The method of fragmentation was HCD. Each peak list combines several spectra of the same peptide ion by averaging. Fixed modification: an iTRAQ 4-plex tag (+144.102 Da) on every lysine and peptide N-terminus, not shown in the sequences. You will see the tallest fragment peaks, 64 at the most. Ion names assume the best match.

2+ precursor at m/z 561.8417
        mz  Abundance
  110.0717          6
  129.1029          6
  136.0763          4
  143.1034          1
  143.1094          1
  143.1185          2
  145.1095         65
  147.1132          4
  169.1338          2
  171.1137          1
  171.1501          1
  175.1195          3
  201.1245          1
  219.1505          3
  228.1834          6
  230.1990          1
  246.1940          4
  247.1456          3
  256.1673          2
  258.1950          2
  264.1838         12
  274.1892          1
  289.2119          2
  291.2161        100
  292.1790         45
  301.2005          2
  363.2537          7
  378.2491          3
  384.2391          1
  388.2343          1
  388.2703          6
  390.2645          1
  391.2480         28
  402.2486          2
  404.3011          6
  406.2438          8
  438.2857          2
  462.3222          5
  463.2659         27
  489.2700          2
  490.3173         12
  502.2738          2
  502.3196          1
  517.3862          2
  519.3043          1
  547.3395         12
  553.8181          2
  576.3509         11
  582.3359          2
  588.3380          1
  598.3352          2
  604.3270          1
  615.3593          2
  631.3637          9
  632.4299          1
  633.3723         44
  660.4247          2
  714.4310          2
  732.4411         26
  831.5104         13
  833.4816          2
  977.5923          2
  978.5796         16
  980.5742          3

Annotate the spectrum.
y1 = 291.22; cleaved tag = 145.11; b1 = 292.18; y5 = 633.37; b2 = 391.25; y3 = 463.27; y6 = 732.44; y7 = 831.51; b3 = 490.32; a1 = 264.18; b4 = 547.34; y4 = 576.35; y2 = 406.24; a2 = 363.25; a3 = 462.32; b5 = 660.42; int(VVG) = 256.17; y5-H2O = 615.36; y6-H2O = 714.43; int(GL-CO) = 143.12; y2-H2O = 388.23; y1-NH3 = 274.19; int(GL) = 171.11; a5 = 632.43

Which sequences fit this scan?
1. FVVGLGDK 0.99

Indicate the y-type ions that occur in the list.
y1, y2, y3, y4, y5, y6 and y7.

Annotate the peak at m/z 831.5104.
Ion: y7. m/z: 831.5104. Corresponds to the last 7 residues (VVGLGDK), charge 1+.

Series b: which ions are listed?
b1, b2, b3, b4 and b5.